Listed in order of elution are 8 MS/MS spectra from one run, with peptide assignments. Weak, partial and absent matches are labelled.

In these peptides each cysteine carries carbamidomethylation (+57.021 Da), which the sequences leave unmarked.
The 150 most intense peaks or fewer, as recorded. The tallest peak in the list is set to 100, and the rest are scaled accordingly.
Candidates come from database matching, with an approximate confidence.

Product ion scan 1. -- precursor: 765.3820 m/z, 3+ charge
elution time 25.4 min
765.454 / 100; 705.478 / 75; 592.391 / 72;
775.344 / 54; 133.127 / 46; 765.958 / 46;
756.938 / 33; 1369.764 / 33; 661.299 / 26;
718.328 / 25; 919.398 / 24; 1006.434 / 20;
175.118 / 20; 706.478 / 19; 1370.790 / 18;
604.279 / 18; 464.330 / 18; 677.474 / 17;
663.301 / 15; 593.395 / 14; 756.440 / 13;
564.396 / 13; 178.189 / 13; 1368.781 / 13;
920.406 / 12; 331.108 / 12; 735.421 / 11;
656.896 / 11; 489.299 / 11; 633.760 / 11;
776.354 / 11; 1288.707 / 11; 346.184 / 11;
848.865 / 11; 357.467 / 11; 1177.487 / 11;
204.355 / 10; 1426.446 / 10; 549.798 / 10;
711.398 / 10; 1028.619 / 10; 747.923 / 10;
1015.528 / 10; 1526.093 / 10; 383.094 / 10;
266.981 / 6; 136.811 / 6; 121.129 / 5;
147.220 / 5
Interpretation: [Dimethyl:2H(4)]-AAEK[Dimethyl:2H(4)]QIPGGGSGGGGSGSGGGGGGSGGGR, about even, 40%
Assignments:
ion	m/z
y1	175.118
y4	346.184
y8	604.279
y9	661.299
y10	718.328
y11	775.344
y13	919.398
y14	1006.434
y17	1177.487
b4	464.330
b5	592.391
b6	705.478
b15	1288.707
a5	564.396
internal-AEK[Dimethyl:2H(4)]Q	489.299
b5 isotope	593.395
b6 isotope	706.478
y11 isotope	776.354
y13 isotope	920.406

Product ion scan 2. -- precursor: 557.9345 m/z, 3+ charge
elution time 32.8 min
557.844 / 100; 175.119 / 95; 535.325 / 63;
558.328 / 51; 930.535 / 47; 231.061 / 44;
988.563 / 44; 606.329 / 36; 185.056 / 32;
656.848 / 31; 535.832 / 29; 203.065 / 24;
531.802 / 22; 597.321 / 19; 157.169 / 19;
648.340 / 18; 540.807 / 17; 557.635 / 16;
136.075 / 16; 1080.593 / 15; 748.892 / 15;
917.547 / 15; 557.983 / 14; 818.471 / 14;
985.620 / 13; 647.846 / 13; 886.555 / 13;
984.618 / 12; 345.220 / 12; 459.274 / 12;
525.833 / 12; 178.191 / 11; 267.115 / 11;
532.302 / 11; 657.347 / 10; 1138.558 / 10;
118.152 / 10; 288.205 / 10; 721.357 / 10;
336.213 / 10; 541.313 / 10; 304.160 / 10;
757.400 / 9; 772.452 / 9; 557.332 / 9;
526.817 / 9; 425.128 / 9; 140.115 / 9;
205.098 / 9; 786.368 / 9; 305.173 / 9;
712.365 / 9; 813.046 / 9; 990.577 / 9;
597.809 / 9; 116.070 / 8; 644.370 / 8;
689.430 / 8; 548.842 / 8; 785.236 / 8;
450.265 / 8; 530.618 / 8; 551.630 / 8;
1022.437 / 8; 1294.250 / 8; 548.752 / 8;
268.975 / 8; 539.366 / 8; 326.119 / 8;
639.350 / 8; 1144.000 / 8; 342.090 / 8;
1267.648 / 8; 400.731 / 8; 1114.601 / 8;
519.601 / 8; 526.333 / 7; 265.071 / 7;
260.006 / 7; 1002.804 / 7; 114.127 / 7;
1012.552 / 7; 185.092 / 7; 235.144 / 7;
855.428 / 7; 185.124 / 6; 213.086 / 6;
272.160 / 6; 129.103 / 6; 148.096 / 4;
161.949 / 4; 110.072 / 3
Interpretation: DDETMYVESK[Dimethyl]K[Dimethyl]DR, highly likely, 85%
Error: -0.3 ppm
Cleavages seen: 8 of 12
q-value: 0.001
Protein: Actin-related protein 2/3 complex subunit 2 (Arpc2, Q9CVB6)
Protein positions: 148-160
Protein's organism: Mus musculus
Assignments:
ion	m/z
y1	175.119
y5	689.430
y5^2+	345.220
y6	818.471
y7	917.547
y7^2+	459.274
y8	1080.593
y8^2+	540.807
y9^2+	606.329
y10^2+	656.848
b2	231.061
y5-18^2+	336.213
y6-18^2+	400.731
y7-18^2+	450.265
y8-18^2+	531.802
y9-18^2+	597.321
y9-17^2+	597.809
y10-18^2+	647.846
y10-17^2+	648.340
y11-18^2+	712.365
b3-18	342.090
a2	203.065
internal-K[Dimethyl]D	272.160
imm. Y	136.075
y8-18^2+ isotope	532.302
y8^2+ isotope	541.313
y10^2+ isotope	657.347

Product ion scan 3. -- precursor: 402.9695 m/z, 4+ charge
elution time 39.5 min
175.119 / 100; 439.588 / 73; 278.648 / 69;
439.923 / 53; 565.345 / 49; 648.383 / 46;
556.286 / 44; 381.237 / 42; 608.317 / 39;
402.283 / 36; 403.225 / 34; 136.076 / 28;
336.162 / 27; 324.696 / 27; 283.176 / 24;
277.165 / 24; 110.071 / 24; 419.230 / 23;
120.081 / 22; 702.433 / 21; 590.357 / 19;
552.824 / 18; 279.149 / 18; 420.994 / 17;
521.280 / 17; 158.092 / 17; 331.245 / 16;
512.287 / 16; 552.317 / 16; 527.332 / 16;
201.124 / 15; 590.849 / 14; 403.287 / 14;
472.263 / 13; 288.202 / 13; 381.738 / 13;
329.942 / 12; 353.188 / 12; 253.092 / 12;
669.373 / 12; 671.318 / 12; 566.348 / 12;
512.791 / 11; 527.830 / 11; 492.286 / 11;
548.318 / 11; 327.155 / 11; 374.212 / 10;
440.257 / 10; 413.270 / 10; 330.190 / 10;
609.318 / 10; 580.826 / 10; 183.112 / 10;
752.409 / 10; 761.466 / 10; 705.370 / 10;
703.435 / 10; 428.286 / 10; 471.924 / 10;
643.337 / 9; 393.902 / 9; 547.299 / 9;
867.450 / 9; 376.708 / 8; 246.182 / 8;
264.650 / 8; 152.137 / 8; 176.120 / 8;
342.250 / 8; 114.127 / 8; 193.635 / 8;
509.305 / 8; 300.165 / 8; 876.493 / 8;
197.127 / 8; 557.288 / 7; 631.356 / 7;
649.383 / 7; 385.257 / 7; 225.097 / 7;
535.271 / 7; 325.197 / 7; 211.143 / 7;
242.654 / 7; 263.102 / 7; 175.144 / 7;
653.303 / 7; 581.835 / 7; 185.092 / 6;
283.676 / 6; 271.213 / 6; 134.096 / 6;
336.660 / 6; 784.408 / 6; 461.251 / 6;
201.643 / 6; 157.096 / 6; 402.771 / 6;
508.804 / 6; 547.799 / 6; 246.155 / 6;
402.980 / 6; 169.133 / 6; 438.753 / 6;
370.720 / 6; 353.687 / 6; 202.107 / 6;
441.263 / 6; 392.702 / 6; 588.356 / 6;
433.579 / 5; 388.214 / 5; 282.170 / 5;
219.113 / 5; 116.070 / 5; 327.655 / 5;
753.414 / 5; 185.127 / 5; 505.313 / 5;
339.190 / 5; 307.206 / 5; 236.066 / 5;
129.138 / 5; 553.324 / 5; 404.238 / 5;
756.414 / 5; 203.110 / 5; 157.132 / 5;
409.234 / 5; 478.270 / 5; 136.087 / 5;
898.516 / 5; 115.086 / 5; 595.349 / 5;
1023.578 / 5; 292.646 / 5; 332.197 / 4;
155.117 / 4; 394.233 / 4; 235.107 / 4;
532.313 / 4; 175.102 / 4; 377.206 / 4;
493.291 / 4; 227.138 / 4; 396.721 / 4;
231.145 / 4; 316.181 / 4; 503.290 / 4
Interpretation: LDHK[Dimethyl]FDLM[Oxidation]YAK[Dimethyl]R, more likely than not, 80%
Assignments:
ion	m/z
y1	175.119
y2	331.245
y3^2+	201.643
y4	565.345
y4^2+	283.176
b5	669.373
b6	784.408
b6^2+	392.702
y1-17	158.092
y3-17	385.257
y4-17	548.318
y5-64	648.383
y6-64	761.466
y7-64	876.493
a2	201.124
internal-K[Dimethyl]FD	419.230
internal-HK[Dimethyl]F	441.263
internal-K[Dimethyl]FDL	532.313
internal-DHK[Dimethyl]F	556.286
imm. H	110.071
imm. F	120.081
imm. Y	136.076
y1 isotope	176.120
y4^2+ isotope	283.676
internal-DHK[Dimethyl]F isotope	557.288
y4 isotope	566.348
y5-64 isotope	649.383

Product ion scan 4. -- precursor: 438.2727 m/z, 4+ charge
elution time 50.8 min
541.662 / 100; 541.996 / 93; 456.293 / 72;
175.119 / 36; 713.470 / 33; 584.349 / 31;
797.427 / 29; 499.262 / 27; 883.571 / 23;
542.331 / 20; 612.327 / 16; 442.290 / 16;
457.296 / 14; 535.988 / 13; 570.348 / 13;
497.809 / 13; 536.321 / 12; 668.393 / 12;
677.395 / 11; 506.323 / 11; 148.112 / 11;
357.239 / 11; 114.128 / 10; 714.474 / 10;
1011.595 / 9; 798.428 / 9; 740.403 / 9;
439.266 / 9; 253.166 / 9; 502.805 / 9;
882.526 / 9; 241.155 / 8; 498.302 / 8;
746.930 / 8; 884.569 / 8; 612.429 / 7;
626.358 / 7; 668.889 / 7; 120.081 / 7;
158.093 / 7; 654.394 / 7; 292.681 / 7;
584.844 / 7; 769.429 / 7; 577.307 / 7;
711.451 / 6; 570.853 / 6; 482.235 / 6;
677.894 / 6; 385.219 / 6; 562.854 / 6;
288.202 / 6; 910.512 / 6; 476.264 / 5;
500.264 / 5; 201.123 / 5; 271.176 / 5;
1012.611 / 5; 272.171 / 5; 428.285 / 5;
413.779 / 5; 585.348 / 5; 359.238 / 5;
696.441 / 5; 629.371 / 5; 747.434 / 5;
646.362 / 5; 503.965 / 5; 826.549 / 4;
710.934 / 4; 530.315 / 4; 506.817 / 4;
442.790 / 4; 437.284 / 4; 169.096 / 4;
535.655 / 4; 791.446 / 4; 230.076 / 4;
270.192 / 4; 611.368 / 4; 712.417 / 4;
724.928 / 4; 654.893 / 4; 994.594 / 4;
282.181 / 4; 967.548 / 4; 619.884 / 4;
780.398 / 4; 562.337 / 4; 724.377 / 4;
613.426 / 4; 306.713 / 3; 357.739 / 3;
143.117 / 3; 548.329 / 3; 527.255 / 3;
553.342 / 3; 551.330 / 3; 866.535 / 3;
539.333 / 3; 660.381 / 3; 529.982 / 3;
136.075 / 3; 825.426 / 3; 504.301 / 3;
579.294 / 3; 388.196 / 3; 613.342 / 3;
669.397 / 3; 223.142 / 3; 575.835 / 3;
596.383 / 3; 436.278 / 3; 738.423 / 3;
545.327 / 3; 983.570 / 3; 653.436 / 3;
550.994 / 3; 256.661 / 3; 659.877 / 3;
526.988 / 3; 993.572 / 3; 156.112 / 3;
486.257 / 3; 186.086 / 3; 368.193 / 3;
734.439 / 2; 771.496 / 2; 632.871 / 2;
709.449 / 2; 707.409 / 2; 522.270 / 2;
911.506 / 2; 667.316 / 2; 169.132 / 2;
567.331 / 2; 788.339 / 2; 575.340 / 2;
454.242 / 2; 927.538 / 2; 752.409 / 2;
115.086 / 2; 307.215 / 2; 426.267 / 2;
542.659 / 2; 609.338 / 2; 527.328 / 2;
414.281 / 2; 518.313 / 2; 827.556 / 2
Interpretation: VLR[Dimethyl]DNIQGITK[Dimethyl]PAIR, highly likely, 85%
Error: -0.5 ppm
Cleavages seen: 13 of 14
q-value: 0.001
Protein: Histone H4 (H4c1, P62806)
Protein positions: 22-36
Protein's organism: Mus musculus
Assignments:
ion	m/z
y1	175.119
y2	288.202
y3	359.238
y4	456.293
y5	612.429
y5^2+	306.713
y6	713.470
y6^2+	357.239
y7	826.549
y7^2+	413.779
y8	883.571
y8^2+	442.290
y9^2+	506.323
y10^2+	562.854
y11^2+	619.884
y12^2+	677.395
y14^3+	550.994
b4^2+	256.661
b5	626.358
y1-17	158.093
y2-18	270.192
y2-17	271.176
y6-17	696.441
y8-17	866.535
y9-17	994.594
y9-17^2+	497.809
y11-17^2+	611.368
y12-18^2+	668.393
b5-17	609.338
internal-PAI	282.181
internal-GITK[Dimethyl]	428.285
y5^2+ isotope	307.215
y6^2+ isotope	357.739
y7^2+ isotope	414.281
y8^2+ isotope	442.790
y4 isotope	457.296
y14^3+ isotope	551.330
y12-18^2+ isotope	668.889
y12-18^2+ 2nd isotope	669.397
y12^2+ isotope	677.894
y6 isotope	714.474
y7 isotope	827.556
y8 isotope	884.569

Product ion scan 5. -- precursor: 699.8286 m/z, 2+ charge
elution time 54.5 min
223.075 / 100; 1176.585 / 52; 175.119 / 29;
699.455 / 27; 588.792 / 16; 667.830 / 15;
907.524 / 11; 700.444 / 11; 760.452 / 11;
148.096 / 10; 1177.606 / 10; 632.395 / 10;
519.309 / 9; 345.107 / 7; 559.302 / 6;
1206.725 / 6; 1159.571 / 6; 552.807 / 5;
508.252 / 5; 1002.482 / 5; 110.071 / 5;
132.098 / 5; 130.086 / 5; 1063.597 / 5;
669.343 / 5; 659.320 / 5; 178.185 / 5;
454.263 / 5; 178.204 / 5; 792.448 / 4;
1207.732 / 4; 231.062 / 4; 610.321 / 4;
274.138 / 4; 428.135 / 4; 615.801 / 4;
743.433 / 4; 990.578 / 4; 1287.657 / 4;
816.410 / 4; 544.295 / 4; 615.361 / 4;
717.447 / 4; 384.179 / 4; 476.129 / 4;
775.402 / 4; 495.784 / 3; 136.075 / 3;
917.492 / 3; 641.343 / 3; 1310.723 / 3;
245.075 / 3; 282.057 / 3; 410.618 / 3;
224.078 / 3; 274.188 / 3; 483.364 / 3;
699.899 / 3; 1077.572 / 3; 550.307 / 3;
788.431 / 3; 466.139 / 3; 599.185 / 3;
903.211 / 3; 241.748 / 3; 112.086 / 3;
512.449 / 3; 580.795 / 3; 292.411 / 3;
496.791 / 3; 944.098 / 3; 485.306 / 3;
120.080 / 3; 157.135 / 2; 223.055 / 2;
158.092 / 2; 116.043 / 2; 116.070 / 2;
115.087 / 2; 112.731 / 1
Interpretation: DDNM[Oxidation]FQIGK[Dimethyl]MR, highly likely, 85%
Error: -0.4 ppm
Cleavages seen: 7 of 10
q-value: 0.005
Protein: Activated RNA polymerase II transcriptional coactivator p15 (Sub1, P11031)
Protein positions: 60-70
Protein's organism: Mus musculus
Assignments:
ion	m/z
y1	175.119
y4	519.309
y5	632.395
y6	760.452
y7	907.524
y7^2+	454.263
b2	231.062
b3	345.107
y1-17	158.092
y5-17	615.361
y6-17	743.433
p-64^2+	667.830
imm. R-17	112.086
imm. F	120.080

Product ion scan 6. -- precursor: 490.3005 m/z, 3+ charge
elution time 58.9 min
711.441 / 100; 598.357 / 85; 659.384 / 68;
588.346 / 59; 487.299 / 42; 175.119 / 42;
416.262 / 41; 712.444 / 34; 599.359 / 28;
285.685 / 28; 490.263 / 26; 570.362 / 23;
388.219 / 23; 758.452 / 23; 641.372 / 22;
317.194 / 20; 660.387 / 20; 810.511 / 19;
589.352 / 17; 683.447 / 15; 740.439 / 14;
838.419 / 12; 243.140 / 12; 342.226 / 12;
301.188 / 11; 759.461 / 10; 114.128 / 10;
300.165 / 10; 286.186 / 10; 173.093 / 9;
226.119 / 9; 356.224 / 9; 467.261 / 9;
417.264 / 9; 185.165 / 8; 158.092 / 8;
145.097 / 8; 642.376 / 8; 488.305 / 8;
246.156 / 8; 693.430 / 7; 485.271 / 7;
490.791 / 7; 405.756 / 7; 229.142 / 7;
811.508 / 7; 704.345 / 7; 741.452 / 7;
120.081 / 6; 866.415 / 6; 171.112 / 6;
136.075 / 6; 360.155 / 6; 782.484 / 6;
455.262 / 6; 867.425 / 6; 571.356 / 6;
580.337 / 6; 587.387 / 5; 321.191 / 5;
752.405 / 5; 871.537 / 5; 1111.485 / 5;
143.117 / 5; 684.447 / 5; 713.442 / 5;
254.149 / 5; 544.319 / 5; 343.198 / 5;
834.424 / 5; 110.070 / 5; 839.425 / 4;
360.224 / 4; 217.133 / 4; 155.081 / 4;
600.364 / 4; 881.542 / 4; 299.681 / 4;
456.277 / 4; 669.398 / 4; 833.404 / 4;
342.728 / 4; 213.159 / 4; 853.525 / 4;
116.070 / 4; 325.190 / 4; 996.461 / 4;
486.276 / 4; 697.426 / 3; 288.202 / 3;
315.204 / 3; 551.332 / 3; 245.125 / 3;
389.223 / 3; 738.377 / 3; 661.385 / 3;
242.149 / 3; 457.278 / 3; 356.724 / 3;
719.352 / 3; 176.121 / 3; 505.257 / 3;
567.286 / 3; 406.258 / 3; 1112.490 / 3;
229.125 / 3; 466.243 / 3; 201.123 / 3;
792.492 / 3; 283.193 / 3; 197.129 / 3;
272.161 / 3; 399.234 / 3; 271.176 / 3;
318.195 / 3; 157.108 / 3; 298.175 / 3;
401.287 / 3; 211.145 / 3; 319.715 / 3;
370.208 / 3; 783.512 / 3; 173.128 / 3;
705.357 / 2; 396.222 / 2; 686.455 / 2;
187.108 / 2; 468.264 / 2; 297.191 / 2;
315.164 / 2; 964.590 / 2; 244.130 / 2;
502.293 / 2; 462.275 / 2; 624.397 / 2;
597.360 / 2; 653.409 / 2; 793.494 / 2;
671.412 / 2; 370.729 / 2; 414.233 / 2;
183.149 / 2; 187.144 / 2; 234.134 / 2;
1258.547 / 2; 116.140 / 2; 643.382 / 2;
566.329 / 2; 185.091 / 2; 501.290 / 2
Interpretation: SGK[Dimethyl]SPILVATAVAAR, about even, 55%
Assignments:
ion	m/z
y1	175.119
y2	246.156
y3	317.194
y4	416.262
y5	487.299
y6	588.346
y7	659.384
y8	758.452
y9	871.537
b3	301.188
b4	388.219
b5	485.271
b5^2+	243.140
b6	598.357
b6^2+	299.681
b7	711.441
b7^2+	356.224
b8	810.511
b8^2+	405.756
b9	881.542
y1-18	157.108
y1-17	158.092
y3-17	300.165
y4-17	399.234
y7-18	641.372
y7-18^2+	321.191
y8-18	740.439
y9-18	853.525
b4-18	370.208
b5-18	467.261
b5-18^2+	234.134
b7-18	693.430
b8-18	792.492
b10-18	964.590
a4	360.224
a5	457.278
a6	570.362
a7	683.447
internal-VA-28	143.117
internal-AT-28	145.097
internal-AT-18	155.081
internal-VA	171.112
internal-AT	173.093
internal-PI-28	183.149
internal-SP	185.091
internal-LV-28	185.165
internal-PI	211.145
internal-LV	213.159
internal-ATA-18	226.119
internal-AVA	242.149
internal-ATA	244.130
internal-VAT-18	254.149
internal-VAT	272.161
internal-SPI	298.175
internal-VATA	343.198
y1 isotope	176.121
y3 isotope	318.195
b7^2+ isotope	356.724
b4 isotope	389.223
b8^2+ isotope	406.258
y4 isotope	417.264
b5-18 isotope	468.264
b5 isotope	486.276
y5 isotope	488.305
y6 isotope	589.352
b6 isotope	599.359
b6 2nd isotope	600.364
y7-18 isotope	642.376
y7-18 2nd isotope	643.382
y7 isotope	660.387
y7 2nd isotope	661.385
a7 isotope	684.447
b7 isotope	712.444
b7 2nd isotope	713.442
y8 isotope	759.461
b8-18 isotope	793.494
b8 isotope	811.508

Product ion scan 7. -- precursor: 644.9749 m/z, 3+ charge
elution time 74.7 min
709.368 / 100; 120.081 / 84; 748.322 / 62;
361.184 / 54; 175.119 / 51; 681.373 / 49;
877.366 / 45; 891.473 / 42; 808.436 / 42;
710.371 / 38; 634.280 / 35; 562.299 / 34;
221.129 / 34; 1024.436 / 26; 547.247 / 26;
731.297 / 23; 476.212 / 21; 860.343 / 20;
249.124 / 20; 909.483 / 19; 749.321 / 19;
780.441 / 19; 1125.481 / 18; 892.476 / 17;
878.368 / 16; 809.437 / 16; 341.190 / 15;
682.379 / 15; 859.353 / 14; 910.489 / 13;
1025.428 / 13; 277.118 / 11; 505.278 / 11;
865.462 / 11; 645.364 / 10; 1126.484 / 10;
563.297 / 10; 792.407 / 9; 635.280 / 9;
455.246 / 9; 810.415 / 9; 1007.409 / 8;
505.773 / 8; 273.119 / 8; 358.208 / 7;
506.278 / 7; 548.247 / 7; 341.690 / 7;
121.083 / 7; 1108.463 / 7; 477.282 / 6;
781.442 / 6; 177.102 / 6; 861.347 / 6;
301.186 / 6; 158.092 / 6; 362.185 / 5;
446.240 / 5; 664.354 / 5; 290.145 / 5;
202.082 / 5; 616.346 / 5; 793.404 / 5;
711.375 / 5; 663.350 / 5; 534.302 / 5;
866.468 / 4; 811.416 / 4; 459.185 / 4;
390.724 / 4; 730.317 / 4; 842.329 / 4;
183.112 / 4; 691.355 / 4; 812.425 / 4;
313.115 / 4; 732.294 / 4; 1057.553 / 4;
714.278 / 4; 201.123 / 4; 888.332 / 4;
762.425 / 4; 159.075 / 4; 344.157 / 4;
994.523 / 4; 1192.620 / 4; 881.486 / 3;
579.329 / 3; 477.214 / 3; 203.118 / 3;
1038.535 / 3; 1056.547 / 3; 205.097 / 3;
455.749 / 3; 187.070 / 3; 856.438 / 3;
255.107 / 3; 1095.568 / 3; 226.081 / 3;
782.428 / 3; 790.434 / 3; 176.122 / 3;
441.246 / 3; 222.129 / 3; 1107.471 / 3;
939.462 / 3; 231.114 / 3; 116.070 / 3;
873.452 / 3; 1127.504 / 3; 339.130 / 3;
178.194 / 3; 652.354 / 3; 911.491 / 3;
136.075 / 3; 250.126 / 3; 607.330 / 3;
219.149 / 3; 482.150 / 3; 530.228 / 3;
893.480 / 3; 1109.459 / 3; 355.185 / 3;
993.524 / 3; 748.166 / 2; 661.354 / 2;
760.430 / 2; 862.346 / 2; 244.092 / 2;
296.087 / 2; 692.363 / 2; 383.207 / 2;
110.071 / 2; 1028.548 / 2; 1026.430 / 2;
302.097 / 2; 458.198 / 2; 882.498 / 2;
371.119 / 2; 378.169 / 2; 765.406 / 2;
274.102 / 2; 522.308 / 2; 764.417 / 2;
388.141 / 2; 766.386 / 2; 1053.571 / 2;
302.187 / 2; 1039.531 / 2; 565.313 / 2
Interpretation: GSK[Dimethyl]GFGFVTFENSADADR, highly likely, 85%
Error: +0.8 ppm
Cleavages seen: 15 of 17
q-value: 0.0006
Assignments:
ion	m/z
y1	175.119
y2	290.145
y3	361.184
y4	476.212
y5	547.247
y6	634.280
y7	748.322
y8	877.366
y9	1024.436
y10	1125.481
b3	301.186
b4	358.208
b5	505.278
b6	562.299
b7	709.368
b7^2+	355.185
b8	808.436
b9	909.483
b9^2+	455.246
b10	1056.547
y1-17	158.092
y2-17	273.119
y3-17	344.157
y4-18	458.198
y4-17	459.185
y7-18	730.317
y7-17	731.297
y8-18	859.353
y8-17	860.343
y9-17	1007.409
y10-18	1107.471
y10-17	1108.463
b7-18	691.355
b9-18	891.473
b9-18^2+	446.240
b10-18	1038.535
a5	477.282
a6	534.302
a7	681.373
a8	780.441
a9	881.486
internal-SA	159.075
internal-GF-28	177.102
internal-VT-18	183.112
internal-AD	187.070
internal-VT	201.123
internal-NS	202.082
internal-GF	205.097
internal-TF-28	221.129
internal-EN-18	226.081
internal-TF-18	231.114
internal-EN	244.092
internal-TF	249.124
internal-SAD	274.102
internal-FE	277.118
internal-DAD	302.097
internal-TFE	378.169
imm. F	120.081
imm. F isotope	121.083
y1 isotope	176.122
internal-TF-28 isotope	222.129
internal-TF isotope	250.126
b3 isotope	302.187
y3 isotope	362.185
b9^2+ isotope	455.749
y4 isotope	477.214
b5 isotope	506.278
y5 isotope	548.247
y6 isotope	635.280
a7 isotope	682.379
b7-18 isotope	692.363
b7 isotope	710.371
b7 2nd isotope	711.375
y7 isotope	749.321
a8 isotope	781.442
b8 isotope	809.437
y8-17 isotope	861.347
y8-17 2nd isotope	862.346
y8 isotope	878.368
b9-18 isotope	892.476
b9-18 2nd isotope	893.480
b9 isotope	910.489
b9 2nd isotope	911.491
b10-18 isotope	1039.531
b10 isotope	1057.553
y10-17 isotope	1109.459
y10 isotope	1126.484

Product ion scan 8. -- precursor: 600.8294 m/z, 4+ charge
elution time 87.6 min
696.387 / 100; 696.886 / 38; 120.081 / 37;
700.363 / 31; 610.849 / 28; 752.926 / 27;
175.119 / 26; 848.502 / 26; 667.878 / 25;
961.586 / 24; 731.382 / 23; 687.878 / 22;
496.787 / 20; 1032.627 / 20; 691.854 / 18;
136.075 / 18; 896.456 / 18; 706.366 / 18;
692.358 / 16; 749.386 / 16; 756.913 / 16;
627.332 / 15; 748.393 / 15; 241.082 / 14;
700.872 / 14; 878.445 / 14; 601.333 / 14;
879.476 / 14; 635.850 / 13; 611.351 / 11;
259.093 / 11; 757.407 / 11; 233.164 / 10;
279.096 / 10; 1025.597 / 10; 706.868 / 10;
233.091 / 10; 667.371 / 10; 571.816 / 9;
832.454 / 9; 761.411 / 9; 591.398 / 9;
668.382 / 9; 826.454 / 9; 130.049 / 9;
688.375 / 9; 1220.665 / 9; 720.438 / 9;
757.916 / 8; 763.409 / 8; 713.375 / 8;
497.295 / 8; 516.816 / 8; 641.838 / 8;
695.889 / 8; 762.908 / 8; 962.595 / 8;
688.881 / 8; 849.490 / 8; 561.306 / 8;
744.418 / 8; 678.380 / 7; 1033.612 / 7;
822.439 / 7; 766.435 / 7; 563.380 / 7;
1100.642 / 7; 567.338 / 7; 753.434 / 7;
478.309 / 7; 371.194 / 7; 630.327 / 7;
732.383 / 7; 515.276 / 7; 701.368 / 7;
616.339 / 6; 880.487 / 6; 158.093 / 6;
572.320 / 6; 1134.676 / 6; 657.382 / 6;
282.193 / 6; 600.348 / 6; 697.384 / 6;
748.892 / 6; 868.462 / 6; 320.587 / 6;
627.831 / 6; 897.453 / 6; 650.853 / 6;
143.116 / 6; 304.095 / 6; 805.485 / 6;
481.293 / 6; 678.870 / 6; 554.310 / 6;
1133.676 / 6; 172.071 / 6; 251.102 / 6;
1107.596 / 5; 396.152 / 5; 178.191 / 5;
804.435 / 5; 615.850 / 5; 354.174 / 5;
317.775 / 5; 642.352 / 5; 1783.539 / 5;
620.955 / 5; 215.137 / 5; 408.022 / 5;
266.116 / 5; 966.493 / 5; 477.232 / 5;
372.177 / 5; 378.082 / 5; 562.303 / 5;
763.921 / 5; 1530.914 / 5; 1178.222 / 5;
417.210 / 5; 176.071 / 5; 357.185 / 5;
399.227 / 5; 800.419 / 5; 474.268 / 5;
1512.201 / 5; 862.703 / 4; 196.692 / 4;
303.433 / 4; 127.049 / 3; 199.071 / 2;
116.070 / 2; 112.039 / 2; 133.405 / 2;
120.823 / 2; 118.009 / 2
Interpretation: GLK[Dimethyl]M[Oxidation]SSTFIGNSTAIQELFK[Dimethyl]R, highly likely, 85%
Error: +0.1 ppm
Cleavages seen: 15 of 20
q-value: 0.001
Protein: Tubulin beta-3 chain (Tubb3, Q9ERD7)
Protein positions: 360-380
Protein's organism: Mus musculus
Assignments:
ion	m/z
y1	175.119
y3	478.309
y4	591.398
y5	720.438
y6	848.502
y7	961.586
y7^2+	481.293
y8	1032.627
y8^2+	516.816
y9	1133.676
y9^2+	567.338
y10^2+	610.849
y11^2+	667.878
y12^2+	696.387
y13^2+	752.926
y14^2+	826.454
b4	474.268
b5	561.306
b7	749.386
b8	896.456
y1-17	158.093
y12-17^2+	687.878
y13-17^2+	744.418
y15-17^2+	868.462
b6-18	630.327
b7-18	731.382
b8-64	832.454
b8-18	878.445
a2	143.116
internal-GN	172.071
internal-IQE	371.194
imm. F	120.081
y10^2+ isotope	611.351
y11^2+ isotope	668.382
y12-17^2+ isotope	688.375
y12-17^2+ 2nd isotope	688.881
y12^2+ isotope	696.886
y12^2+ 2nd isotope	697.384
b7-18 isotope	732.383
y13^2+ isotope	753.434
b8 isotope	897.453
y7 isotope	962.595
y9 isotope	1134.676

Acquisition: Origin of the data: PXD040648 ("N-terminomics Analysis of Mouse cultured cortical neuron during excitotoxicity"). The biological material was derived from Mus musculus. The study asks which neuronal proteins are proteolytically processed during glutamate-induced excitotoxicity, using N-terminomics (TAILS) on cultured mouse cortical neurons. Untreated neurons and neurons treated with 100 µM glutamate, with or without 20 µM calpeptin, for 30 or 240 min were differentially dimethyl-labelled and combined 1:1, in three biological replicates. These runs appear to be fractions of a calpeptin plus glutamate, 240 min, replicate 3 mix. Experimental condition: strain: C57BL/6; material: primary cortical neurons (embryonic, 7 days in vitro); medium: neurobasal medium with B27; extract: N-terminal peptide enrichment (TAILS); fraction: fraction 2. Peptides were generated by digestion with trypsin. Precursors were fragmented using HCD; instrument: LTQ Orbitrap.